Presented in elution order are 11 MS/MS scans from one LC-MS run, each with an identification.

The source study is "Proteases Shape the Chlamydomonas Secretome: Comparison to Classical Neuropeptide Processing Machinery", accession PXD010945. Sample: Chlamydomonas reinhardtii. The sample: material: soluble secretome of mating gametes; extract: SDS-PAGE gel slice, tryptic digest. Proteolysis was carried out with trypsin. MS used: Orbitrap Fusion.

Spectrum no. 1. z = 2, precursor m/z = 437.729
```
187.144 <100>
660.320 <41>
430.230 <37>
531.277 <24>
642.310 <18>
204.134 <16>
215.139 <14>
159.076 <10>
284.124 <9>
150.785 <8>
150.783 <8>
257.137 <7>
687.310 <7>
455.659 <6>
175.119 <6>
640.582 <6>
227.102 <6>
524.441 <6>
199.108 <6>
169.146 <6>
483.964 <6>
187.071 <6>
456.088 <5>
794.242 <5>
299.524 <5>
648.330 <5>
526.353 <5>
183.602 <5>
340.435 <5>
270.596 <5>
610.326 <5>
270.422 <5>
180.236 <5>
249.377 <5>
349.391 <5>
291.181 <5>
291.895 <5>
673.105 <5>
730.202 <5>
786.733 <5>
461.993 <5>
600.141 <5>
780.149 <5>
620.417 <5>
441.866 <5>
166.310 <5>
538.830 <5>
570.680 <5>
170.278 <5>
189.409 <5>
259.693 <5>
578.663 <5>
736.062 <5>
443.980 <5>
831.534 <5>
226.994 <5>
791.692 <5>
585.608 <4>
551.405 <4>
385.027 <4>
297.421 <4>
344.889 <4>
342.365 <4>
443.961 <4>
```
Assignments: 204.134 -> y2, 430.230 -> y4, 531.277 -> y5, 660.320 -> y6, 215.139 -> b2, 257.137 -> y5-H2O^2, 642.310 -> y6-H2O, 187.144 -> a2, 159.076 -> internal EG-CO, 187.071 -> internal EG, 199.108 -> internal TP, 227.102 -> internal PE, 284.124 -> internal PEG
Interpretation: TLETPEGK - 0.98

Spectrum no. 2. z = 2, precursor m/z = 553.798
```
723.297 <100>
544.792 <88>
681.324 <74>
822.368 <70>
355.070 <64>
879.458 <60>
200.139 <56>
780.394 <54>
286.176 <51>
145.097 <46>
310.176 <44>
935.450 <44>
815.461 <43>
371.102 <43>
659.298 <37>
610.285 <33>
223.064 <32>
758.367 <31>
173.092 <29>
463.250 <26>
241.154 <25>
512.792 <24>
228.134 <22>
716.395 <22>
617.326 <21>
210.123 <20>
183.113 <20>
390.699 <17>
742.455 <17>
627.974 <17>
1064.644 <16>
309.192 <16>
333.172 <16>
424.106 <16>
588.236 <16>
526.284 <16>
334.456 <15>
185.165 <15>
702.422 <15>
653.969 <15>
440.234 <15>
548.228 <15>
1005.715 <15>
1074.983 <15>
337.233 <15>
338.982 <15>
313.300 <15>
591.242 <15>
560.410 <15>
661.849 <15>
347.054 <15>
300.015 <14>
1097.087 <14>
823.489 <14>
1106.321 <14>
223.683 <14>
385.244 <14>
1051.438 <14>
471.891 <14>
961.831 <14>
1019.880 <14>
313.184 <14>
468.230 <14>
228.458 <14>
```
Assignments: 463.250 -> y5, 610.285 -> y6, 681.324 -> y7, 780.394 -> y8, 390.699 -> y8^2, 879.458 -> y9, 440.234 -> y9^2, 228.134 -> b2, 617.326 -> y7-CH4SO, 716.395 -> y8-CH4SO, 815.461 -> y9-CH4SO, 210.123 -> b2-H2O, 309.192 -> b3-H2O, 310.176 -> b3-NH3, 200.139 -> a2, 544.792 -> prec-H2O^2
Interpretation: QVVVAM[+15.9949]TGASK - 0.99

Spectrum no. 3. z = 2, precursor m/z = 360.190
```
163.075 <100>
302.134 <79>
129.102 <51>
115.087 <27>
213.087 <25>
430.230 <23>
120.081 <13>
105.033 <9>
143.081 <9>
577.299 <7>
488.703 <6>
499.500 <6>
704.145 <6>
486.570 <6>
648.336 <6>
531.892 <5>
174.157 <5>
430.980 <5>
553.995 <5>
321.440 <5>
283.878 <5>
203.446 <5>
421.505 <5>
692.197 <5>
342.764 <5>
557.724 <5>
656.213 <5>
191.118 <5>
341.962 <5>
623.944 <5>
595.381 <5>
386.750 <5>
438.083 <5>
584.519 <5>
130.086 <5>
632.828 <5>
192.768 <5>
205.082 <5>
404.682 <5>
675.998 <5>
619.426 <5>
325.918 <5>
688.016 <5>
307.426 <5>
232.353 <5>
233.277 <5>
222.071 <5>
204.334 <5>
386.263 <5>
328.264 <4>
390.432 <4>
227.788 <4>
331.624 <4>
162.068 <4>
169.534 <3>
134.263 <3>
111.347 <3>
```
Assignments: 205.082 -> y2, 302.134 -> y3, 430.230 -> y4, 577.299 -> y5, 648.336 -> y6, 143.081 -> b2, 115.087 -> a2, 120.081 -> immonium F
Interpretation: AAFKPDA - 0.99

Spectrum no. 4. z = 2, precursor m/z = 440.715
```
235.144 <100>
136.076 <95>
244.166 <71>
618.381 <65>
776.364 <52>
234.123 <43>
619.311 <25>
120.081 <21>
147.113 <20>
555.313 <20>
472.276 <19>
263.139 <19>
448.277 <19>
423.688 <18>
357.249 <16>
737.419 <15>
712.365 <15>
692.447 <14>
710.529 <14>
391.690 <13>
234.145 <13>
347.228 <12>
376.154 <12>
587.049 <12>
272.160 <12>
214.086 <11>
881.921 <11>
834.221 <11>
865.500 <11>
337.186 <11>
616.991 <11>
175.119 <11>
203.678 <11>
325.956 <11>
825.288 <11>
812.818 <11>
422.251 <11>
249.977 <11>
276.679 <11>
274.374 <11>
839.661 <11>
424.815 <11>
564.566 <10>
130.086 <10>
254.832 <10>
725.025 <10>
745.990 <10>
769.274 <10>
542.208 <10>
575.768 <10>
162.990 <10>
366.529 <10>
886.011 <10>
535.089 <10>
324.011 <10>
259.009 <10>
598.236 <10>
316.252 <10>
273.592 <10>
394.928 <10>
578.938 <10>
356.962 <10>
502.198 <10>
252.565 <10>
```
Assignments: 147.113 -> y1, 244.166 -> y2, 357.249 -> y3, 472.276 -> y4, 619.311 -> y5, 130.086 -> y1-NH3, 555.313 -> y5-CH4SO, 234.123 -> a2, 120.081 -> immonium F
Interpretation: NFM[+15.9949]DLPK - 0.99

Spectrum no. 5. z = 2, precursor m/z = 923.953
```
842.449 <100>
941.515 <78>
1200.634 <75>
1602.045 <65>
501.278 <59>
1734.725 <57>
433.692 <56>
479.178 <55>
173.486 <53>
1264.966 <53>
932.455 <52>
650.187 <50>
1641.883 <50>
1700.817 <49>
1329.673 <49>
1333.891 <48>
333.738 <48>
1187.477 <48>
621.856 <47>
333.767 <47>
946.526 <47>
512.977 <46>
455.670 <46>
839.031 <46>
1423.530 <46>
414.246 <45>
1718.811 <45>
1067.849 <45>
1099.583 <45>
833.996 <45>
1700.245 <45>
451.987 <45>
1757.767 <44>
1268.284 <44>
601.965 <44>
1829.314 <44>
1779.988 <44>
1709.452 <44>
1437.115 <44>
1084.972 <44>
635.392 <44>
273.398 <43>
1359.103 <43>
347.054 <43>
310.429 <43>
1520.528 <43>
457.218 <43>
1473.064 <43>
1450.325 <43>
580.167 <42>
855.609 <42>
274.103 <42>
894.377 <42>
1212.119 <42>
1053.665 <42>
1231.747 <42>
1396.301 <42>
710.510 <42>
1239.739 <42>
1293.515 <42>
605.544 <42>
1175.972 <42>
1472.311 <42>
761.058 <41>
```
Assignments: 414.246 -> y4, 501.278 -> y5, 842.449 -> y8, 941.515 -> y9, 1099.583 -> y11, 1200.634 -> y12, 1329.673 -> y13
Interpretation: ISDAMETGTVQVNSAPAR - 0.90

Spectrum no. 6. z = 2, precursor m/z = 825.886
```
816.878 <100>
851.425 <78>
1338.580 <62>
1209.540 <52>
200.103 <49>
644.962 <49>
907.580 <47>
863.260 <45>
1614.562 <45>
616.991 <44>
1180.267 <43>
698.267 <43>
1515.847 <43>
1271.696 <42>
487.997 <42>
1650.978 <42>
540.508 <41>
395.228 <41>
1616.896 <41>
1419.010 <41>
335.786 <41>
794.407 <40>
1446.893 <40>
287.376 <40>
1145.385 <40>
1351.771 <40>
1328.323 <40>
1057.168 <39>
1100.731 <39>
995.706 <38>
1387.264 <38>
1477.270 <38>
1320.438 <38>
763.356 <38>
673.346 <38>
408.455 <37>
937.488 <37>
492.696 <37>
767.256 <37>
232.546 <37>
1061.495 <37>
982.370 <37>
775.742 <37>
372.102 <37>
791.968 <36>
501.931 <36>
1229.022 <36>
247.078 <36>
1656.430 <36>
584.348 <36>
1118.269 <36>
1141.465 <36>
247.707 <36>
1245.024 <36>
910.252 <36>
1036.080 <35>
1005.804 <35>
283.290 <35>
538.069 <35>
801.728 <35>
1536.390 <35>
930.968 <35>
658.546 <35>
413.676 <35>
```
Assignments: 395.228 -> y3, 794.407 -> y7, 851.425 -> y8, 1209.540 -> y11, 1338.580 -> y12, 200.103 -> b2, 816.878 -> prec-H2O^2
Interpretation: QAIEDNEGGLDNFTK - 0.90

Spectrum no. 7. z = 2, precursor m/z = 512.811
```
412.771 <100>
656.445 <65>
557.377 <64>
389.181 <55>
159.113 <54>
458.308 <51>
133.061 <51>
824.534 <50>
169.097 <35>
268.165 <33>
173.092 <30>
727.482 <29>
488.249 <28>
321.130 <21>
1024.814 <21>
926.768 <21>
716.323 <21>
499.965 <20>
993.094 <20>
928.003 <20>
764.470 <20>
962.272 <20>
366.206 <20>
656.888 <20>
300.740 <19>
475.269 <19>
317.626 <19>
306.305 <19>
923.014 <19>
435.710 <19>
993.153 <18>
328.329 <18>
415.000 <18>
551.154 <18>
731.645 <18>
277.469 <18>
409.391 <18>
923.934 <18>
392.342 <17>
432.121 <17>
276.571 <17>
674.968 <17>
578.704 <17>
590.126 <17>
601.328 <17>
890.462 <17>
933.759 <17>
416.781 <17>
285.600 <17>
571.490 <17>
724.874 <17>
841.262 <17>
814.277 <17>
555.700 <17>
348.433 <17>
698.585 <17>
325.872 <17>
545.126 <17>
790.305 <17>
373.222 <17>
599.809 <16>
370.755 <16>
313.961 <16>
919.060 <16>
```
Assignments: 458.308 -> y4, 557.377 -> y5, 656.445 -> y6, 727.482 -> y7, 824.534 -> y8, 412.771 -> y8^2, 173.092 -> a2, 268.165 -> internal PAV
Interpretation: EAPAVVVALR - 0.99

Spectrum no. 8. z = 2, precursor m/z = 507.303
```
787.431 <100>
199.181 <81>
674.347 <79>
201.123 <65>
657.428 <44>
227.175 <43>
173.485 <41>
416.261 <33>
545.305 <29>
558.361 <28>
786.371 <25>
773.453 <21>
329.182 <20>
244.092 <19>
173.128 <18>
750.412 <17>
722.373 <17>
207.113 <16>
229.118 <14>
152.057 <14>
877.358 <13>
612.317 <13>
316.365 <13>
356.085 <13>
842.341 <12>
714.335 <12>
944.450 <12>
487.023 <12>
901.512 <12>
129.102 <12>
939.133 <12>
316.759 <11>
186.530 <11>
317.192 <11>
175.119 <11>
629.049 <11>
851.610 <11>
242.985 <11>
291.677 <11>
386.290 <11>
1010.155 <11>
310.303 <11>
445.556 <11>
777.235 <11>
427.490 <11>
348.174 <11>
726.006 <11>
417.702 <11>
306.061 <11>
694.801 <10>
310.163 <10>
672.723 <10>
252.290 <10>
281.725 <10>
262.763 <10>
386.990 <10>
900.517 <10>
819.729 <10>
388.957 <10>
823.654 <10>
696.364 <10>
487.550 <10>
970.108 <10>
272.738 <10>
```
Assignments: 175.119 -> y1, 317.192 -> y3, 416.261 -> y4, 545.305 -> y5, 674.347 -> y6, 787.431 -> y7, 900.517 -> y8, 227.175 -> b2, 199.181 -> a2
Interpretation: LLIEEVAAR - 0.99

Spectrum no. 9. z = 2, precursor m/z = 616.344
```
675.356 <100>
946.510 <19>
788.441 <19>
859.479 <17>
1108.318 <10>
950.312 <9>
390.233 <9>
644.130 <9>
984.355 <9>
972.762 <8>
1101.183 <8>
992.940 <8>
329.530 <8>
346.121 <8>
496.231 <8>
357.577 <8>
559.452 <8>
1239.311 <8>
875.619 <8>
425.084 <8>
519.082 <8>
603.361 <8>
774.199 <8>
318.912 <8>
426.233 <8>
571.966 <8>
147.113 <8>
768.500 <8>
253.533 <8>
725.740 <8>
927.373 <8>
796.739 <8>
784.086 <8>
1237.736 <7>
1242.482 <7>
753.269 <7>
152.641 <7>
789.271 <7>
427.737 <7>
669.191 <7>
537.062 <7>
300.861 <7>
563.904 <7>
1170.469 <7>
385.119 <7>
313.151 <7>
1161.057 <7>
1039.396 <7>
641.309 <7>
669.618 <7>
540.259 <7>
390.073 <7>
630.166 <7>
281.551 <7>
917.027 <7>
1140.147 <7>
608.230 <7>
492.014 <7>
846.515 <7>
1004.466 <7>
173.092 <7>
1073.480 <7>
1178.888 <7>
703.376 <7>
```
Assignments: 675.356 -> y7, 788.441 -> y8, 859.479 -> y9, 946.510 -> y10, 173.092 -> b2, 426.233 -> b5-H2O
Interpretation: ATLSALPGFGAAR - 0.90

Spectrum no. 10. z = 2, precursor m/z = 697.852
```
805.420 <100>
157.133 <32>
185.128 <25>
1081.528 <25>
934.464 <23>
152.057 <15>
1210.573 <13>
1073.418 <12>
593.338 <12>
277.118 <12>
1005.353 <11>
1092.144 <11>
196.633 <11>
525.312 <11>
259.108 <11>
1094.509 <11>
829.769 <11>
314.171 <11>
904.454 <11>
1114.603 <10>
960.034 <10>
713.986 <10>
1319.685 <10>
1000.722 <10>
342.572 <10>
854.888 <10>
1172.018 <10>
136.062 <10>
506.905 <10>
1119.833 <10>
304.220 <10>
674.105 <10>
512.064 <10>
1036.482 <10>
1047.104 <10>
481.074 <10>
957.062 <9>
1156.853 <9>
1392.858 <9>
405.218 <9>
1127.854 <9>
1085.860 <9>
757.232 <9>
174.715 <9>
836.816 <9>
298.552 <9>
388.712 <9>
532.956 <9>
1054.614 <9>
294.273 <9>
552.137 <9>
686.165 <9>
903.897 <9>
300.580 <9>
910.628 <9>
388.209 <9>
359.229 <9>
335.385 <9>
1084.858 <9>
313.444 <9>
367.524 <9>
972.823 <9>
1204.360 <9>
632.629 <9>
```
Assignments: 593.338 -> y5, 805.420 -> y7, 934.464 -> y8, 1081.528 -> y9, 1210.573 -> y10, 185.128 -> b2, 314.171 -> b3, 157.133 -> a2
Interpretation: ALEFEPDYIAAR - 0.90

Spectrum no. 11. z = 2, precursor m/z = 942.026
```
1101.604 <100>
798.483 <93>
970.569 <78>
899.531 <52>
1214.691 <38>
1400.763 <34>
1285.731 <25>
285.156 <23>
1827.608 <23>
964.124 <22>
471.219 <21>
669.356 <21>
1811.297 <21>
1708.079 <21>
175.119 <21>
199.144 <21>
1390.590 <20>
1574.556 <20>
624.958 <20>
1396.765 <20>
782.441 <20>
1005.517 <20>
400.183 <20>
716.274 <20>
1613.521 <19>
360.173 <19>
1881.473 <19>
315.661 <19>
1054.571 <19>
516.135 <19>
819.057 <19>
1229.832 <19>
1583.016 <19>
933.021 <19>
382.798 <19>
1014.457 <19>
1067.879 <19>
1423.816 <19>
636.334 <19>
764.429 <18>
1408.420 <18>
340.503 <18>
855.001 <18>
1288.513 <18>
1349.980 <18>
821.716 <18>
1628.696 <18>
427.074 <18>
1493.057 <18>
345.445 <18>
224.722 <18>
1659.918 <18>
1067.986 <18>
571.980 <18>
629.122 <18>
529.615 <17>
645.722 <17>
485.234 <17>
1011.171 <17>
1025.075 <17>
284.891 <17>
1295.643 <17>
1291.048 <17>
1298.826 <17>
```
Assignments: 175.119 -> y1, 798.483 -> y8, 899.531 -> y9, 970.569 -> y10, 1101.604 -> y11, 1214.691 -> y12, 1285.731 -> y13, 1400.763 -> y14, 199.144 -> b2, 669.356 -> b7, 782.441 -> b8, 764.429 -> b8-H2O, 933.021 -> prec-H2O^2, 285.156 -> internal VGQ, 400.183 -> internal VGQD
Interpretation: VVVGQDALMATPAASALIR - 0.99